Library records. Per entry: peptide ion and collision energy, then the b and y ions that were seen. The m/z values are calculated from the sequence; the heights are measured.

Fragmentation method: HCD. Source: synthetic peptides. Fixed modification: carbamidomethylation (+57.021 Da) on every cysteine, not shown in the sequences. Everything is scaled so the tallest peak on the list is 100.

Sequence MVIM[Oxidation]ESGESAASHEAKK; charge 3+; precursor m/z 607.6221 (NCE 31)
147.113	14	y1
231.116	70	b2
275.208	6	y2
306.677	1	y5++
344.200	12	b3
346.245	7	y3
350.193	2	y6++
385.711	6	y7++
421.230	1	y8++
464.746	7	y9++
475.287	9	y4
491.236	4	b4
529.267	1	y10++
557.778	10	y11++
601.294	30	y12++
612.346	10	y5
620.278	1	b5
665.815	51	y13++
699.378	18	y6
739.333	87	y14++
770.416	19	y7
795.875	100	y15++
841.453	11	y8
845.409	14	y16++
928.485	19	y9
1057.527	4	y10
1114.549	10	y11
1201.581	11	y12
1330.623	9	y13

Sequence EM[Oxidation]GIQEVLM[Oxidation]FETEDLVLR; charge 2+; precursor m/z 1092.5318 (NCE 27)
175.119	14	y1
277.085	8	b2
288.203	25	y2
334.107	8	b3
387.271	15	y3
447.191	16	b4
500.355	13	y4
575.249	12	b5
615.382	14	y5
704.292	13	b6
744.425	12	y6
803.360	26	b7
845.473	31	y7
869.440	11	y14++
916.444	14	b8
925.982	1	y15++
954.493	4	y16++
974.515	37	y8
1063.480	12	b9
1121.584	59	y9
1210.548	4	b10
1268.619	62	y10
1339.591	4	b11
1381.703	100	y11
1480.772	37	y12
1609.814	30	y13
1684.708	3	b14
1737.873	31	y14
1907.978	4	y16

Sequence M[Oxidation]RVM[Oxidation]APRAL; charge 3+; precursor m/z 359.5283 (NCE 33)
132.102	3	y1
152.576	1	b2++
202.110	3	b3++
203.139	1	y2
228.650	6	y4++
275.627	2	b4++
304.144	11	b2
359.240	11	y3
403.212	34	b3
456.293	100	y4
465.271	3	y8++
527.330	30	y5
550.248	6	b4
674.365	2	y6

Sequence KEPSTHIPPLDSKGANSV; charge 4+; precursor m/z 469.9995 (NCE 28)
118.086	89	y1
205.118	42	y2
258.145	7	b2
319.161	2	y3
329.847	3	b9+++
340.672	41	b6++
355.198	2	b3
397.214	52	b7++
445.733	100	y9++
445.740	100	b8++
494.259	34	y10++
494.267	34	b9++
520.279	8	b15+++
542.785	7	y11++
550.809	10	b10++
558.293	12	b16+++
575.315	5	y6
587.304	15	b17+++
599.327	4	y12++
608.322	68	b11++
651.838	7	b12++
662.347	7	y7
680.336	18	b6
777.374	8	y8
793.420	42	b7
880.452	3	b17++